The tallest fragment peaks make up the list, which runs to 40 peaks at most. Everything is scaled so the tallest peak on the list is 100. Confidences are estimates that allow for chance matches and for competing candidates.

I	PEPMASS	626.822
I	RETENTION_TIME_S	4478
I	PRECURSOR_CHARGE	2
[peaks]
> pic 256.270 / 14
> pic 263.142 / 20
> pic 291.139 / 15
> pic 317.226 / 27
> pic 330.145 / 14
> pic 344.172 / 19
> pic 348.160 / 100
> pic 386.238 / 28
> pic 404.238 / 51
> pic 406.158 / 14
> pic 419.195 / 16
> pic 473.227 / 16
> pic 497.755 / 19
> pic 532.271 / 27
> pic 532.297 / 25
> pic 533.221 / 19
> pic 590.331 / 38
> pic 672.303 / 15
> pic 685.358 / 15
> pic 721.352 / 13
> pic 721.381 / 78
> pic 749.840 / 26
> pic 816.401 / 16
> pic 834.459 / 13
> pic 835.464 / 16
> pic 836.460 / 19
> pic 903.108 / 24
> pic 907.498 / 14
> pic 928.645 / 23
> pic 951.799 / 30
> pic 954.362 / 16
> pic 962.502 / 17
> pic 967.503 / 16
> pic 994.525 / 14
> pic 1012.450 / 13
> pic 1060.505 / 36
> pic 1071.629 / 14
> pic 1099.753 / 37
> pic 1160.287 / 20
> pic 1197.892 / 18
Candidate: [+27.9949]-VYGALMWSLGK (0.90)
Matched intensity: 41%
Cleavages seen: 6 of 10
Measured neutral mass: 1251.629 Da
Stretches of unproven order: V1-Y2, W7-S8, L9-K11
Identified fragments:
ion	m/z
b3	348.160
y6	721.381
y5	590.331
y4-H2O	386.238
y3	317.226
b5	532.271
a2	263.142
y9	962.502
b4	419.195
b2	291.139
b3-H2O	330.145
y7	834.459

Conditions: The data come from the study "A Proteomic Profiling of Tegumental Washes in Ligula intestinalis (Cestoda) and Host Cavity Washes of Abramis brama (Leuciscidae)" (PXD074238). The study characterises the host–parasite interface between Ligula intestinalis plerocercoids and their fish host, the common bream. Proteomes of tegumental washes from the parasite surface and of body cavity washes from infected and uninfected bream were compared, with each sample run in duplicate. The sample: extract: PBS wash with protease inhibitors. The proteins were cleaved with trypsin. MS instrument: timsTOF Pro.